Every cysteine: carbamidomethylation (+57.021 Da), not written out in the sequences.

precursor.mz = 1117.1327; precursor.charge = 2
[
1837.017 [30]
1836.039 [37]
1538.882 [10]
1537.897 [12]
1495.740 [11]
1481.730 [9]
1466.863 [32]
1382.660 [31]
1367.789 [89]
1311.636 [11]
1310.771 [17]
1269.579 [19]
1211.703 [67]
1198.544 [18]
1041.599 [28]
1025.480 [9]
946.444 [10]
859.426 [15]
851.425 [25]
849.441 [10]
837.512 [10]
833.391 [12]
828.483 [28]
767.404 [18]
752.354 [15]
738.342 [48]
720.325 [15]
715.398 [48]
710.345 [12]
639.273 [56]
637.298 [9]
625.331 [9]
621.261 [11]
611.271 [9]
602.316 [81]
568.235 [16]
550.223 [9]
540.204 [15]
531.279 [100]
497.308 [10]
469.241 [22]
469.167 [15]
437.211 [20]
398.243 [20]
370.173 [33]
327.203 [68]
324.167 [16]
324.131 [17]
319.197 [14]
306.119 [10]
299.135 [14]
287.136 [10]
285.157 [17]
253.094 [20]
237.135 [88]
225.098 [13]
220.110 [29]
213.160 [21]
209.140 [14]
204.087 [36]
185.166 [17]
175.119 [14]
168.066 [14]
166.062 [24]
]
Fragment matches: 319.197 [y3]; 531.279 [y5]; 602.316 [y6]; 715.398 [y7]; 828.483 [y8]; 1041.599 [y10]; 1211.703 [y12]; 1310.771 [y13]; 1367.789 [y14]; 1466.863 [y15]; 1537.897 [y16]; 1836.039 [y19]; 213.160 [b2]; 327.203 [b3]; 398.243 [b4]; 767.404 [b8]; 849.441 [b9-NH3]; 185.166 [a2]; 285.157 [int. VNA]; 299.135 [int. PSN]; 370.173 [int. NAPS]; 469.241 [int. PSNAV]
Candidate peptides:
1. IVNAPSNAVGVGINVIIAPDATK (very high)
Formula: C99H169N27O31; Error: +1.4 ppm; Bonds covered: 14 of 22; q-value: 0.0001; Observed mass: 2232.251 Da

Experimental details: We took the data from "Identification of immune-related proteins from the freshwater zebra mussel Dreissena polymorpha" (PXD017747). The origin of the sample is Dreissena polymorpha. enzyme=trypsin. Tandem mass spectra were obtained on Q Exactive HF.